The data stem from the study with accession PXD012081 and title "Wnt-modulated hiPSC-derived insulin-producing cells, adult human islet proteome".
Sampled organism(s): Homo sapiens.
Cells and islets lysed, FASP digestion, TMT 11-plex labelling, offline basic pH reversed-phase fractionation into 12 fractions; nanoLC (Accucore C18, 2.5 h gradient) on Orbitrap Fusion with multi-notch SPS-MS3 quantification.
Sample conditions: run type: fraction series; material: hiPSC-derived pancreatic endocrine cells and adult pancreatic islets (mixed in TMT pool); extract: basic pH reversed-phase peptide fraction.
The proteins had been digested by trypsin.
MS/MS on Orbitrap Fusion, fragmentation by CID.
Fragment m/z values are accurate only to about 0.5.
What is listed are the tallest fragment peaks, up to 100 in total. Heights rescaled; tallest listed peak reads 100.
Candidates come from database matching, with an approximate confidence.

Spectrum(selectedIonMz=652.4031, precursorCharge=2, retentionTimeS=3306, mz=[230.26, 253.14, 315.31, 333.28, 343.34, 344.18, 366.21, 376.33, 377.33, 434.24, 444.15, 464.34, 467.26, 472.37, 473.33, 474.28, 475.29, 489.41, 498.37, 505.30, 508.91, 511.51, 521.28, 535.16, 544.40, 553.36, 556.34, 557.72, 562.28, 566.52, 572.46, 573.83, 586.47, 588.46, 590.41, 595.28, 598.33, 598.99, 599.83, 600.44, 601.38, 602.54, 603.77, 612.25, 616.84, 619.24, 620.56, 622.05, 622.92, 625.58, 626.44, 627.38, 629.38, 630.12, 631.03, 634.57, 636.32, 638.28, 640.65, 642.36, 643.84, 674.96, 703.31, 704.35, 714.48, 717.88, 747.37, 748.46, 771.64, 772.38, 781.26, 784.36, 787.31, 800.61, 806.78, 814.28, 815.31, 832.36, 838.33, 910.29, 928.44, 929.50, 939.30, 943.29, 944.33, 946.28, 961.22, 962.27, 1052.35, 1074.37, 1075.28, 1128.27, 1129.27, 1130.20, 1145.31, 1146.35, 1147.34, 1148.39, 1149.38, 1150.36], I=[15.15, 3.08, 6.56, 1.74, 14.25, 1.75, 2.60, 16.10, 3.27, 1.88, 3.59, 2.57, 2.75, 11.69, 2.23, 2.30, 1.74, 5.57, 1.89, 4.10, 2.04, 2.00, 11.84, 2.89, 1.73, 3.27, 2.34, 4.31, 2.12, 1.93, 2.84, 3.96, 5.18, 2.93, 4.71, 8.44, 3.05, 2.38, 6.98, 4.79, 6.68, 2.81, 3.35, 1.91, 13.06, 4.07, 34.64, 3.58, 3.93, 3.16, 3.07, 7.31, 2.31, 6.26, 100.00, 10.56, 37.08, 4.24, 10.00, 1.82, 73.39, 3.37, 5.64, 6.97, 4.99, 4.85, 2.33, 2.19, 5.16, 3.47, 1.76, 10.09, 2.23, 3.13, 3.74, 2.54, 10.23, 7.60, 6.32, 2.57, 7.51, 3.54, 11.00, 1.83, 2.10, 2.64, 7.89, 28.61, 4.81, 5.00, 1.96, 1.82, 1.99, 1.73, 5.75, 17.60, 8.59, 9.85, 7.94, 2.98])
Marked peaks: {"a(1)+": 315.31, "b(1)+": 343.34, "y(1)+": 376.33, "y(1)+ M+1": 377.33, "a(2)+": 444.15, "y(2)+": 489.41, "y(3)+": 590.41, "y(4)+": 704.35, "b(5)+": 815.31, "y(5)+": 832.36, "b(6)+": 928.44, "b(6)+ M+1": 929.50}
Interpretation: (tmt)-LEQNTIK(tmt)
Chance of being right: 0.99
Modified residues: a TMT 6/10/11-plex tag on the N-terminus and a TMT 6/10/11-plex tag on K7
Elemental formula: C52[13C]8H104N12[15N]2O17
Theoretical neutral mass: 1302.7913 Da
Mass error: +0.3 ppm
Share of listed intensity explained: 12%
Cleavages seen: 6 of 6
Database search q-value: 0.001
Protein: Slit homolog 2 protein (SLIT2, O94813)